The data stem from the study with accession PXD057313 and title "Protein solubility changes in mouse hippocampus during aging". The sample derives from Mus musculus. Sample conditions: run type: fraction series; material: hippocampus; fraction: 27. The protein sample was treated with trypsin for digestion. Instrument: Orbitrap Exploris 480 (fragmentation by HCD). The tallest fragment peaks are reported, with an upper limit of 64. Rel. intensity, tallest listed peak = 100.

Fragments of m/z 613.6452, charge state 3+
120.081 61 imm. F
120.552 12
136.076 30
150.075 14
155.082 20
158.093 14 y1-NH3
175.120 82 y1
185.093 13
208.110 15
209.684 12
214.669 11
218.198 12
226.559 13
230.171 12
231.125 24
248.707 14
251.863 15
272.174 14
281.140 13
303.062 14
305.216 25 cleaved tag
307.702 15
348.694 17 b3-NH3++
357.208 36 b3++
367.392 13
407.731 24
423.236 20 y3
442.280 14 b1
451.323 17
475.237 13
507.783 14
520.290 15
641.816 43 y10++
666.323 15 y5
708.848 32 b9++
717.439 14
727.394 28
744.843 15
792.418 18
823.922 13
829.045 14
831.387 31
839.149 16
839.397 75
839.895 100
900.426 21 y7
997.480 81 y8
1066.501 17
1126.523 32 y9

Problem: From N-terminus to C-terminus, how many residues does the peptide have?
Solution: 12 residues in total.

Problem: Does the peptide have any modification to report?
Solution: Affirmative: a TMTpro tag on the N-terminus.

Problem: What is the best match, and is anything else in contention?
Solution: [TMTpro]-HDREPSFNETFR
Probability: 0.99

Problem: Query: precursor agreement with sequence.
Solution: That is an error of +5.7 ppm, since the calculated m/z is 613.6417.

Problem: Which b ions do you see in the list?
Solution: b1, b3 and b9.

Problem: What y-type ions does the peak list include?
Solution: y1, y3, y5, y7, y8, y9 and y10.